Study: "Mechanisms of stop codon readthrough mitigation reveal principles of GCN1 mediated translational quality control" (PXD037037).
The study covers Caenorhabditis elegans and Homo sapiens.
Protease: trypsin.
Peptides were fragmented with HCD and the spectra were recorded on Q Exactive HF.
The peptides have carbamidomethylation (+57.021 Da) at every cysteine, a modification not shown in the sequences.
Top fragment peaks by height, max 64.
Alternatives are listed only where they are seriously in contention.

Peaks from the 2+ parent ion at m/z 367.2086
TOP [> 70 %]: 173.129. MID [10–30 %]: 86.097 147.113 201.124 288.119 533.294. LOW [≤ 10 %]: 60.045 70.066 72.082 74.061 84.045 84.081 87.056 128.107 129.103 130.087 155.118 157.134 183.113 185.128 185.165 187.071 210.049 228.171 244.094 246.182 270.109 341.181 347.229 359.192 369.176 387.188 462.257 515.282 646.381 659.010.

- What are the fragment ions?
  60.045 a1
72.082 immonium V
74.061 immonium T
84.081 immonium K-NH3
86.097 immonium L/I
129.103 y1-H2O
130.087 y1-NH3
147.113 y1
157.134 int. LA-CO
173.129 a2
183.113 b2-H2O
185.128 int. LA
187.071 int. AD
201.124 b2
228.171 y2-H2O
246.182 y2
270.109 int. ADT-H2O
288.119 int. ADT
347.229 y3
359.192 a4
369.176 b4-H2O
387.188 b4
462.257 y4
515.282 y5-H2O
533.294 y5
646.381 y6

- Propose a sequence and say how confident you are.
  SLADTVK
ID confidence: 99%